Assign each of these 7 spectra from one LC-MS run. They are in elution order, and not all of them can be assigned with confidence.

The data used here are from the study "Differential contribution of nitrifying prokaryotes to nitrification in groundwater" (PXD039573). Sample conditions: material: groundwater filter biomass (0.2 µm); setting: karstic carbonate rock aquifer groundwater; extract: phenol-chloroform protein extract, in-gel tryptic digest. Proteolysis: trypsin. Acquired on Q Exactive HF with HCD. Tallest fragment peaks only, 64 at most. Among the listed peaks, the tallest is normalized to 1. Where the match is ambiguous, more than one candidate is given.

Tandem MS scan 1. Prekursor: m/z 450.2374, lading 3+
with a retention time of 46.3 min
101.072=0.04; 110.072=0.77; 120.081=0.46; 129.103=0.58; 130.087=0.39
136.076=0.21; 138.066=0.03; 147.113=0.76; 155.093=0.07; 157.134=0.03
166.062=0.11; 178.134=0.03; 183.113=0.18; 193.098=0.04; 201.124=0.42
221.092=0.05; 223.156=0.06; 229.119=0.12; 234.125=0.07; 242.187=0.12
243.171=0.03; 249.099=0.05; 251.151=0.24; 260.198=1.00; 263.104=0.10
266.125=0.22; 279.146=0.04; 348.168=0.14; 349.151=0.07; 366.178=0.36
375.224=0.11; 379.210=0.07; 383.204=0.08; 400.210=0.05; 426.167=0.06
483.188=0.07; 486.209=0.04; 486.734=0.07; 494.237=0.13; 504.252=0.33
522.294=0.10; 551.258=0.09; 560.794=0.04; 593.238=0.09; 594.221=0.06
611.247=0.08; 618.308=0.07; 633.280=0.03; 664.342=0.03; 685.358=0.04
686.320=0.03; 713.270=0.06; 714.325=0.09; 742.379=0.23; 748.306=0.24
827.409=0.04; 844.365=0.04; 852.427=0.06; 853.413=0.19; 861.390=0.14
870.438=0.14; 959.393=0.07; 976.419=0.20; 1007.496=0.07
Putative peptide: LDIHQGYFDLK
ID confidence: 99%
Theoretical neutral mass: 1347.6823 Da
Mass error: +6.0 ppm
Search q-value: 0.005
Cleavage: one end was not made by the enzyme
Matched peaks:
* 101.072 = Q immonium
* 110.072 = H immonium
* 120.081 = F immonium
* 129.103 = y1-H2O
* 130.087 = y1-NH3
* 136.076 = Y immonium
* 147.113 = y1
* 193.098 = internal GY-CO
* 201.124 = a2
* 221.092 = internal GY
* 223.156 = internal IH-CO
* 229.119 = b2
* 242.187 = y2-H2O
* 243.171 = y2-NH3
* 251.151 = internal IH
* 260.198 = y2
* 263.104 = internal FD
* 266.125 = internal HQ
* 349.151 = internal QGY
* 366.178 = internal DIH
* 375.224 = y3
* 379.210 = internal IHQ
* 426.167 = internal YFD
* 483.188 = internal GYFD
* 486.209 = internal HQGY
* 494.237 = internal DIHQ
* 504.252 = y8++
* 522.294 = y4
* 560.794 = y9++
* 618.308 = y10++
* 664.342 = b6
* 685.358 = y5
* 742.379 = y6
* 827.409 = b7
* 852.427 = y7-H2O
* 853.413 = y7-NH3
* 870.438 = y7
* 1007.496 = y8

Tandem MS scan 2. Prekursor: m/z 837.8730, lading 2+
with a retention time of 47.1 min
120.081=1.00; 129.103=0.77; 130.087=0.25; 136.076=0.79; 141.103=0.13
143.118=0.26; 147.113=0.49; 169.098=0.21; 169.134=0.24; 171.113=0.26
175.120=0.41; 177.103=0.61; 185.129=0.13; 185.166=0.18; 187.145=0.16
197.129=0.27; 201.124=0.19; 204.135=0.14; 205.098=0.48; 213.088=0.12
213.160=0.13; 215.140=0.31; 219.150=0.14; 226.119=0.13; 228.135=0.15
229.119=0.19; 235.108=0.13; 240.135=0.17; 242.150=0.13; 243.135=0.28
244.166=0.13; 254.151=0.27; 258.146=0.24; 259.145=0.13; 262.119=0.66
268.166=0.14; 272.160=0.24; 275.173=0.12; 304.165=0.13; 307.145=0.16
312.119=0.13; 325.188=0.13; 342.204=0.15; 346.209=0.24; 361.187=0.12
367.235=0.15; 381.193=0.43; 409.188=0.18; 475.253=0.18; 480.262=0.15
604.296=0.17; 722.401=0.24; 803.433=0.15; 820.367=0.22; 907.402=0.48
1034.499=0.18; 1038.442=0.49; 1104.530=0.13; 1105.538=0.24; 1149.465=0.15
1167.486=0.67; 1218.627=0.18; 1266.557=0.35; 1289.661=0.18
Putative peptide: not identified

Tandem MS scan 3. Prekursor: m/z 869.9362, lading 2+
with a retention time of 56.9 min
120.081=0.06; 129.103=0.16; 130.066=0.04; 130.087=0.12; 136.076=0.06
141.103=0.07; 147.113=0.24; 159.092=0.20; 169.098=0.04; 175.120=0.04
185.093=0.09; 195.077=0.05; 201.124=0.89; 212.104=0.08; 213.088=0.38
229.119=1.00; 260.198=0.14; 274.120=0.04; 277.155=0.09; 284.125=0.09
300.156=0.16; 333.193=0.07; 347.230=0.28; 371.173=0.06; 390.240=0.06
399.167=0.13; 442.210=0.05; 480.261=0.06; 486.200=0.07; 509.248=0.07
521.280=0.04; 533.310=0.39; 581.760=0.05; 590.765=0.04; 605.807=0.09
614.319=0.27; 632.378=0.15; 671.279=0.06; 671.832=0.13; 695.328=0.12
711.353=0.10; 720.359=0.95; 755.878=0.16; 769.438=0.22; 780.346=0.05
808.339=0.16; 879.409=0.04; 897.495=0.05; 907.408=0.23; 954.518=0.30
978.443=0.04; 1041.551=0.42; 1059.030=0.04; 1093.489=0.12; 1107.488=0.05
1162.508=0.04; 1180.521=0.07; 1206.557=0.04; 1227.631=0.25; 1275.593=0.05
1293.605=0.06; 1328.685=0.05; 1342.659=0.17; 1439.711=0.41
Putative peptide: DLAPDWSGQHVWSLK
ID confidence: 75%
Other contenders: anything else [25%]
Matched peaks:
* 129.103 = y1-H2O
* 130.087 = y1-NH3
* 141.103 = internal AP-CO
* 147.113 = y1
* 159.092 = W immonium
* 169.098 = internal AP
* 185.093 = internal PD-CO
* 201.124 = a2
* 213.088 = internal PD
* 229.119 = b2
* 260.198 = y2
* 274.120 = internal WS
* 284.125 = internal APD
* 300.156 = b3
* 347.230 = y3
* 399.167 = internal PDW
* 486.200 = internal PDWS
* 521.280 = y9++
* 533.310 = y4
* 605.807 = y10-NH3++
* 614.319 = y10++
* 632.378 = y5
* 671.279 = internal PDWSGQ
* 671.832 = y11++
* 711.353 = y12-H2O++
* 720.359 = y12++
* 755.878 = y13++
* 769.438 = y6
* 897.495 = y7
* 954.518 = y8
* 1041.551 = y9
* 1107.488 = b10
* 1206.557 = b11
* 1227.631 = y10
* 1342.659 = y11
* 1439.711 = y12

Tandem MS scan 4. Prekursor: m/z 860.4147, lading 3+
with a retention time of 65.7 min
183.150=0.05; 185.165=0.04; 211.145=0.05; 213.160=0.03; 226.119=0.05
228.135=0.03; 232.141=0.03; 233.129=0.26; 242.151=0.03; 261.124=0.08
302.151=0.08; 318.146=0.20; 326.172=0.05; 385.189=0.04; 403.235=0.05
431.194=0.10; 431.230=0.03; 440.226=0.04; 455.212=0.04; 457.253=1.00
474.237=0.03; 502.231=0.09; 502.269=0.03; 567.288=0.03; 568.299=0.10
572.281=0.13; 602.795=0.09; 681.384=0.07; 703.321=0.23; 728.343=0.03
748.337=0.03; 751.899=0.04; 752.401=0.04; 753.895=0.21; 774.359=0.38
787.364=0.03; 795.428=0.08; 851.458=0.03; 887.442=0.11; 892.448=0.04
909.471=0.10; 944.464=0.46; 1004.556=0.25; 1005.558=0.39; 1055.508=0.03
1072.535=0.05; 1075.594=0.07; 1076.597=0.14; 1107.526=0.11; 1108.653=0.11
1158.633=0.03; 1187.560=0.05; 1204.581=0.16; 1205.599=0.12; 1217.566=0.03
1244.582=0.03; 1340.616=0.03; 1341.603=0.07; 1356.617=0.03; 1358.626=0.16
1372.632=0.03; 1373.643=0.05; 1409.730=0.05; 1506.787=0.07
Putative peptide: LPLDELNNYDGNP(+15.99)YGLAMDPQGR at M+1
ID confidence: 90%
Theoretical neutral mass: 2577.1806 Da
Matched peaks:
* 183.150 = a2
* 211.145 = b2
* 226.119 = internal PQ
* 228.135 = internal LN
* 232.141 = y2
* 242.151 = internal GLA
* 326.172 = internal PLD
* 431.194 = internal LAMD
* 440.226 = y4-NH3
* 455.212 = internal PLDE
* 457.253 = y4
* 568.299 = b5
* 572.281 = y5
* 681.384 = b6
* 703.321 = y6
* 774.359 = y7
* 795.428 = b7
* 887.442 = y8
* 892.448 = b8-NH3
* 909.471 = b8
* 944.464 = y9
* 1055.508 = b9-NH3
* 1072.535 = b9
* 1107.526 = y10
* 1187.560 = b10
* 1244.582 = b11
* 1340.616 = b12-H2O
* 1341.603 = b12-NH3
* 1358.626 = b12

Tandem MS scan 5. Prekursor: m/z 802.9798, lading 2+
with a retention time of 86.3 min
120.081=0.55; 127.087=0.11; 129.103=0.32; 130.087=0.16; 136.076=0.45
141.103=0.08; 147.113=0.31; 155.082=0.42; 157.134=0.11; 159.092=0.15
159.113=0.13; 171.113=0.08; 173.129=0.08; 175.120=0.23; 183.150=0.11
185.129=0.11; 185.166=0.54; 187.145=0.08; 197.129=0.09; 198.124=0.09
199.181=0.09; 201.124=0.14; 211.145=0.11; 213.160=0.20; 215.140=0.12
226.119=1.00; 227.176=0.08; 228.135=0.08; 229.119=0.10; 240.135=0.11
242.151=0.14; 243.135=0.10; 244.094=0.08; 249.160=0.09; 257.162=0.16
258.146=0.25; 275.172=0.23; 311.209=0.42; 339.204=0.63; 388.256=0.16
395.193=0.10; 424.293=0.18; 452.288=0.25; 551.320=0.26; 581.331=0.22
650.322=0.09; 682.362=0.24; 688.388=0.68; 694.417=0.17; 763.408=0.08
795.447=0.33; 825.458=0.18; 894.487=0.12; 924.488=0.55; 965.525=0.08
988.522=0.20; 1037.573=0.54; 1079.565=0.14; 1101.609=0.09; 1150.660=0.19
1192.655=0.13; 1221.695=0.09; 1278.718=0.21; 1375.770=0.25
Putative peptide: LIPGALLELMYIQK at M+3
ID confidence: 99%
Theoretical neutral mass: 1600.9262 Da
Matched peaks:
* 129.103 = y1-H2O
* 130.087 = y1-NH3
* 136.076 = Y immonium
* 147.113 = y1
* 199.181 = a2
* 226.119 = internal PGA
* 227.176 = b2
* 242.151 = internal GAL
* 257.162 = y2-H2O
* 258.146 = y2-NH3
* 275.172 = y2
* 339.204 = internal IPGA
* 388.256 = y3
* 424.293 = a5
* 452.288 = b5
* 551.320 = y4
* 581.331 = internal PGALLE
* 682.362 = y5
* 688.388 = y12++
* 795.447 = y6
* 924.488 = y7
* 1037.573 = y8
* 1150.660 = y9
* 1221.695 = y10
* 1278.718 = y11
* 1375.770 = y12

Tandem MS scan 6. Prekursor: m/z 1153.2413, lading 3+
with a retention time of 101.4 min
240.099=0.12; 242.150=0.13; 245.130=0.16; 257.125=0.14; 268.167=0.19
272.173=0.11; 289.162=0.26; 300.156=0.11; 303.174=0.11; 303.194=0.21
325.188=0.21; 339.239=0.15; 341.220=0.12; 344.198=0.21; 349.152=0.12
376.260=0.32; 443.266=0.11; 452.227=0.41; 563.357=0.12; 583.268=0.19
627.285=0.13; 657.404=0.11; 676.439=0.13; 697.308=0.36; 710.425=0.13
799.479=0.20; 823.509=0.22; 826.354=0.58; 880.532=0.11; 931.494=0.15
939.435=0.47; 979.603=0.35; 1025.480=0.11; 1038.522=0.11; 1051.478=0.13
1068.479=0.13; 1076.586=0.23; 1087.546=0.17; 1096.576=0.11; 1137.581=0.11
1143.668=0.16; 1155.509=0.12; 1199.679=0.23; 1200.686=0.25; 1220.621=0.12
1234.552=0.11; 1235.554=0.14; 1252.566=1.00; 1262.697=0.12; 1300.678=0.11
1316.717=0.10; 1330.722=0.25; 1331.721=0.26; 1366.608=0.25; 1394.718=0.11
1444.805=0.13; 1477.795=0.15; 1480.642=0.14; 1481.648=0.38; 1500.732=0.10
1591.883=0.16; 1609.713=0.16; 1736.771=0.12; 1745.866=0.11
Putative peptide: FPVVGPILGVYGMFLQQQDNP(+15.99)SNIENMYNR at M+1
ID confidence: 90%
Other contenders: FPVVGPILGVYGM(+15.99)FLQQQDNPSNIENMYNR at M+1 [5%]
Too few site-determining ions to place the modification firmly.
Theoretical neutral mass: 3455.6642 Da
Matched peaks (best match):
* 245.130 = b2
* 268.167 = internal GPI
* 289.162 = y2
* 344.198 = b3
* 443.266 = b4
* 452.227 = y3
* 563.357 = internal PVVGPI
* 583.268 = y4
* 627.285 = y10++
* 697.308 = y5
* 710.425 = b7
* 823.509 = b8
* 826.354 = y6
* 880.532 = b9
* 939.435 = y7
* 979.603 = b10
* 1199.679 = b12
* 1200.686 = b12 M+1
* 1235.554 = y10-H2O
* 1330.722 = b13
* 1331.721 = b13 M+1
* 1477.795 = b14

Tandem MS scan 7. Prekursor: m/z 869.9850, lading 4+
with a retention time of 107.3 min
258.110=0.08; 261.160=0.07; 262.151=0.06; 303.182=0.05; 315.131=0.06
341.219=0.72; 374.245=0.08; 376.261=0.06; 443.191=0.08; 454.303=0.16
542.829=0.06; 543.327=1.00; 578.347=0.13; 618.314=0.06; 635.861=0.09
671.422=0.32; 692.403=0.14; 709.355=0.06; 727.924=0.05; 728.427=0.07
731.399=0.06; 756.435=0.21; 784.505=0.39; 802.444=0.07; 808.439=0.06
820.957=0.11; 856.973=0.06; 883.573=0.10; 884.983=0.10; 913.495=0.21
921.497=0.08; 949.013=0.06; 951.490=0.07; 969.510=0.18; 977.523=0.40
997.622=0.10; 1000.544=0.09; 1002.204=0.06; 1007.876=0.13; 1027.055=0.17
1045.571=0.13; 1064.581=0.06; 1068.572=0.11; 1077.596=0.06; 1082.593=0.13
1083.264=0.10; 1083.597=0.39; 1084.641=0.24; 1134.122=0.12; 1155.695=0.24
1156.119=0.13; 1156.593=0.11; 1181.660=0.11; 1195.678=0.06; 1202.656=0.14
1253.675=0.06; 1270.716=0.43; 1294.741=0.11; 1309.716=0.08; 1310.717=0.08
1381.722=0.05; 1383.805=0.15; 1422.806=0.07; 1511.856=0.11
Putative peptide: NIILFIDELHTLVGAGGAEGAIDASNVLKPALSR at M+2
ID confidence: 99%
Theoretical neutral mass: 3473.8882 Da
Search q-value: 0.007
Matched peaks:
* 258.110 = internal GAE
* 261.160 = internal LF
* 262.151 = y2
* 315.131 = internal GGAE
* 341.219 = b3
* 374.245 = internal ILF
* 454.303 = b4
* 542.829 = y10++
* 543.327 = y5
* 578.347 = y11++
* 635.861 = y12++
* 671.422 = y6
* 692.403 = y13++
* 727.924 = y14++
* 728.427 = y14++ M+1
* 756.435 = y15++
* 784.505 = y7
* 820.957 = y16++
* 883.573 = y8
* 884.983 = y18++
* 913.495 = y19++
* 949.013 = y20++
* 977.523 = y21++
* 997.622 = y9
* 1007.876 = y30+++
* 1027.055 = y22++
* 1045.571 = y31+++
* 1083.264 = y32+++
* 1083.597 = y23++
* 1084.641 = y10
* 1134.122 = y24++
* 1155.695 = y11
* 1202.656 = y25++
* 1270.716 = y12
* 1309.716 = b11
* 1310.717 = b11 M+1
* 1383.805 = y13
* 1422.806 = b12
* 1511.856 = y15